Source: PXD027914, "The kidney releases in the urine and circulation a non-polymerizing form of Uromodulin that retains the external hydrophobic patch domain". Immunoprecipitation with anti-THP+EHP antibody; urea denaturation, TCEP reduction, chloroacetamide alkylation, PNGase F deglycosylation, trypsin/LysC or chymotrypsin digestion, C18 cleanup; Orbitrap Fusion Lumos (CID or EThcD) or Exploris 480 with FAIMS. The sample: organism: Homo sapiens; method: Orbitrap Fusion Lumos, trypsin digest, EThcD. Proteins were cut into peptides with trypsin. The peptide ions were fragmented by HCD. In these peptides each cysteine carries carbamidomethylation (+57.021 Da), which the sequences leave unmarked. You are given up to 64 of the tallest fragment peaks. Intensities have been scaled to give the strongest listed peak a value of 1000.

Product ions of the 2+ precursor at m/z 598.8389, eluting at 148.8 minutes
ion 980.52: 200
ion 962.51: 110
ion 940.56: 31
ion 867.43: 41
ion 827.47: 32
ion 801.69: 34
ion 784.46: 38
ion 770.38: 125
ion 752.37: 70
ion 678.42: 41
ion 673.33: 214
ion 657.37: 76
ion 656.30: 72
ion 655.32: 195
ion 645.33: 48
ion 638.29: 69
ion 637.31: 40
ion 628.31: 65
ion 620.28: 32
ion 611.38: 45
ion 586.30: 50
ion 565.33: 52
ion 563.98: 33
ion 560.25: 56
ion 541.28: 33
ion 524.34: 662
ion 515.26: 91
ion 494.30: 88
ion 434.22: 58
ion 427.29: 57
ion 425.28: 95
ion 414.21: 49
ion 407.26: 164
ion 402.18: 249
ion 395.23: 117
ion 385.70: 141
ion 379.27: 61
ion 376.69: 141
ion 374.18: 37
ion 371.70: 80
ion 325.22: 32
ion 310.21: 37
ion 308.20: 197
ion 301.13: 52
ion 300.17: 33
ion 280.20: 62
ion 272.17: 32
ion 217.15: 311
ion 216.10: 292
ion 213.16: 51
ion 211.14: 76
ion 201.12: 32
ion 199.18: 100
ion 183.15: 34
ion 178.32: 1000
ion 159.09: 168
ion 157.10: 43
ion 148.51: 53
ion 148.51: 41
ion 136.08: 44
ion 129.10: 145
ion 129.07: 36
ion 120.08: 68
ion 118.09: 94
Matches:
1) TNWLASPPLVV [99%]
Molecular formula: C57H89N13O15
Precursor error: +2.6 ppm
Bond coverage: 9 of 10
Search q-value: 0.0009
Residues whose order the peaks leave open: T1-N2
Peak assignments:
118.09: y(1)
159.09: immonium W
183.15: internal PL-CO
211.14: internal PL
213.16: internal LV
216.10: b(2)
217.15: y(2)
272.17: internal WL-CO
300.17: internal WL
301.13: internal NW
308.20: internal PPL
310.21: internal PLV
374.18: a(3)
395.23: internal SPPL
402.18: b(3)
407.26: internal PPLV
414.21: internal NWL
427.29: y(4)
515.26: b(4)
524.34: y(5)
586.30: b(5)
611.38: y(6)
645.33: a(6)
655.32: b(6)-H2O
656.30: b(6)-NH3
673.33: b(6)
752.37: b(7)-H2O
770.38: b(7)
867.43: b(8)
962.51: b(9)-H2O
980.52: b(9)